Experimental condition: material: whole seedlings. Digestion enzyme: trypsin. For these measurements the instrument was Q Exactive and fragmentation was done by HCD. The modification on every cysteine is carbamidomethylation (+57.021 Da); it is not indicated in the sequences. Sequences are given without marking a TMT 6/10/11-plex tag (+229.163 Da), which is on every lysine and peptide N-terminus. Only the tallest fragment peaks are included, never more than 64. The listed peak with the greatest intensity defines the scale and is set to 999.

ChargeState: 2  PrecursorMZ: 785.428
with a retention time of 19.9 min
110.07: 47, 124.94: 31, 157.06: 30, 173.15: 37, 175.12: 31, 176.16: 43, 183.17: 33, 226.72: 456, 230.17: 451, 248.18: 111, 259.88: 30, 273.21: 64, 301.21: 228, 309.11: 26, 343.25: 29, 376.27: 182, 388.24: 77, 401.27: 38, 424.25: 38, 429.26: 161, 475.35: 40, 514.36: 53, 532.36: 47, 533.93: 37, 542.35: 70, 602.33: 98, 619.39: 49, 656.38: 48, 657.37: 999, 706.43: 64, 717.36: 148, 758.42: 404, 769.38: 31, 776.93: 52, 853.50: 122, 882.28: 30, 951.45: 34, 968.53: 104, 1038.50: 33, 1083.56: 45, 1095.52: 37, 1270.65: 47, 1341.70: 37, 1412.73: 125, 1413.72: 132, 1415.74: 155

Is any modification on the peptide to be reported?
No reportable modification.

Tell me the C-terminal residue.
Residue: lysine (K).

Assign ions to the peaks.
- 376.27: y1 +K
- 475.35: y2 +V
- 532.36: y3 +G
- 619.39: y4 +S
- 706.43: y5 +S
- 853.50: y6 +F
- 968.53: y7 +D
- 1083.56: y8 +D
- 301.21: b1 +A
- 388.24: b2 +S
- 602.33: b4 +VD
- 717.36: b5 +D
- 951.45: b7 +FS
- 1038.50: b8 +S
- 1095.52: b9 +G
- 514.36: y3-H2O
- 273.21: a1
- 776.93: parent-NH3^2
- 230.17: intact tag

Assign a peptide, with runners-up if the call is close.
1. ASVDDFSSGVK: almost certain, 99%

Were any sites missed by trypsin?
It has none.

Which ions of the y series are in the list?
y1, y2, y3, y4, y5, y6, y7 and y8.

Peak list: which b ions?
b1, b2, b4, b5, b7, b8 and b9.

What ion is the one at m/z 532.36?
That peak, m/z 532.36, is y3: the last 3 residues (GVK), charge 1+.